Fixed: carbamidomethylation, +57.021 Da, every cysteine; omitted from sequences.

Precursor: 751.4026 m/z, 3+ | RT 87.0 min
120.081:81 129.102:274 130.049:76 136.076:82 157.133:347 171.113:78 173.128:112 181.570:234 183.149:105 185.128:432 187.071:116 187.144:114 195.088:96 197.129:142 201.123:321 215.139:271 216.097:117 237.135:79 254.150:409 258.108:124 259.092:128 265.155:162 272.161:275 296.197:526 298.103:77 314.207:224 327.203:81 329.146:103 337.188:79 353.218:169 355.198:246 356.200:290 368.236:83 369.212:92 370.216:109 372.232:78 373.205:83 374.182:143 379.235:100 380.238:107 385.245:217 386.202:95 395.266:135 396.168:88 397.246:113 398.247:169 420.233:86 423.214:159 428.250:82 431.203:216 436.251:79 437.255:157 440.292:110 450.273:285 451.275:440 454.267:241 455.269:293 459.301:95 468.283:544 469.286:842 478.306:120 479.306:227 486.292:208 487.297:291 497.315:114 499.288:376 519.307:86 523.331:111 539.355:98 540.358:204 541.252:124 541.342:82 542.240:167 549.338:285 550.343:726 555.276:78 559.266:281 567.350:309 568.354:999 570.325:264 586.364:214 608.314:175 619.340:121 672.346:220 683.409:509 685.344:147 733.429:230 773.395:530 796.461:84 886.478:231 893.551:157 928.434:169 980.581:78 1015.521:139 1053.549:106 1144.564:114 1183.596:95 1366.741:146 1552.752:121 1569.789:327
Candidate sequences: {"IAAGEKIPLSQEEITLQGHAF": 0.99}
Modifications: none; Mass error: +0.5 ppm; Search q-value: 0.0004; Organism: Homo sapiens; Measured neutral mass: 2251.186 Da
Assigned peaks: immonium F 120.08; a2 157.13; b2 185.13; int. AGE 258.11; int. AAGE 329.15; y3 374.18; int. AGEK 386.20; int. GEKI 428.25; y4 431.20; int. EKIP 468.28; y5-NH3 542.24; int. PLSQE 555.28; y5 559.27; b6 570.33; b12²⁺ 619.34; y6 672.35; b7 683.41; y7 773.40; y8 886.48; b9 893.55; b10 980.58; y9 1015.52; y10 1144.56; y14-NH3 1552.75; y14 1569.79

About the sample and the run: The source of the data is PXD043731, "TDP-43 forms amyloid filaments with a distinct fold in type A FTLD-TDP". The analysed material came from Homo sapiens. Proteolysis was carried out with chymotrypsin. Instrument: Orbitrap Eclipse (fragmentation by HCD).